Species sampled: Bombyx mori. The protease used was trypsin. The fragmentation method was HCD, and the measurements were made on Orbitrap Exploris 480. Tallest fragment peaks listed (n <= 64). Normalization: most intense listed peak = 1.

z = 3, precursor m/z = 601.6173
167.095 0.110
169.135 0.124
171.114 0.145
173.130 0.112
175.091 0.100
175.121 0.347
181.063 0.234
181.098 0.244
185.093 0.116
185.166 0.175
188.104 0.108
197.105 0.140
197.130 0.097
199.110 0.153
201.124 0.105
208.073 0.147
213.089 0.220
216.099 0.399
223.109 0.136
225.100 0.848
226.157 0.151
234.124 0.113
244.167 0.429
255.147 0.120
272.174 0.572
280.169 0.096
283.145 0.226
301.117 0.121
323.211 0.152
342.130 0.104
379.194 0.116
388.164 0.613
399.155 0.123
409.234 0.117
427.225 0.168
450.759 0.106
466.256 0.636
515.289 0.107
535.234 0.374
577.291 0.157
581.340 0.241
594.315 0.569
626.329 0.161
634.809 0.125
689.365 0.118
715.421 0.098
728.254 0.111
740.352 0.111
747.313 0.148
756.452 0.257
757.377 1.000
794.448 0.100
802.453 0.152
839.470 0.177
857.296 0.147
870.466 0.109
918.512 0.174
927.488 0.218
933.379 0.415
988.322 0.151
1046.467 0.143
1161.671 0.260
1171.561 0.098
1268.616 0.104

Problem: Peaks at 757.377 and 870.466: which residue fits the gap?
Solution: Observed 113.089, residue mass 113.084, matched to leucine or isoleucine (L/I).

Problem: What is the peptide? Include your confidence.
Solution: SHYFPDEGIYQGHPR 99%

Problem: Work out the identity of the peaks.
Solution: 171.114 -> internal GI | 175.121 -> y1 | 185.093 -> internal PD-CO | 197.105 -> a2 | 213.089 -> internal PD | 225.100 -> b2 | 255.147 -> y2-NH3 | 272.174 -> y2 | 342.130 -> internal PDE | 379.194 -> y6 2+ | 388.164 -> b3 | 399.155 -> internal PDEG | 409.234 -> y3 | 427.225 -> y7-NH3 2+ | 466.256 -> y4 | 535.234 -> b4 | 577.291 -> y5-NH3 | 594.315 -> y5 | 634.809 -> y11 2+ | 740.352 -> y6-NH3 | 747.313 -> b6 | 757.377 -> y6 | 870.466 -> y7 | 927.488 -> y8 | 933.379 -> b8 | 1046.467 -> b9 | 1171.561 -> y10 | 1268.616 -> y11